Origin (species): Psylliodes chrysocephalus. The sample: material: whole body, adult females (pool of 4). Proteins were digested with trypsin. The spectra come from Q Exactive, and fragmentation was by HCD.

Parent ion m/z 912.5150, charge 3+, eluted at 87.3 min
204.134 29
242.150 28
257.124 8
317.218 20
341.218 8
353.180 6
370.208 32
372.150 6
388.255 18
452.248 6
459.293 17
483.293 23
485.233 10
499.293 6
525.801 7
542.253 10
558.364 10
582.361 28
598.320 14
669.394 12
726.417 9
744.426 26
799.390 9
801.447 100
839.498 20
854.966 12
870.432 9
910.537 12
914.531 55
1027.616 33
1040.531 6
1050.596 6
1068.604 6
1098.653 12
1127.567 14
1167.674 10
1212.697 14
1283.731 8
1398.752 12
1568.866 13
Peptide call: LQQLVSGIASAVGLDANALLGGEVAALGK (confident, 99%)
Chemical formula: C120H207N33O39
Calculated mass: 2734.5229 Da
Explained intensity: 85%
Bond coverage: 23 of 28
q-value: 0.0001
Stretches of unproven order: L1-Q2, S10-A11, G13-L14, G22-E23, G28-K29
What each peak is: 204.134 [y2]; 242.150 [b2]; 257.124 [int. QQ]; 317.218 [y3]; 341.218 [int. QLV]; 353.180 [b3-NH3]; 370.208 [b3]; 372.150 [int. DANA]; 388.255 [y4]; 459.293 [y5]; 483.293 [b4]; 558.364 [y6]; 582.361 [b5]; 669.394 [b6]; 726.417 [b7]; 744.426 [y8]; 801.447 [y9]; 839.498 [b8]; 910.537 [b9]; 914.531 [y10]; 1027.616 [y11]; 1050.596 [b11-H2O]; 1068.604 [b11]; 1098.653 [y12]; 1167.674 [b12]; 1212.697 [y13]; 1283.731 [y14]; 1398.752 [y15]; 1568.866 [y17]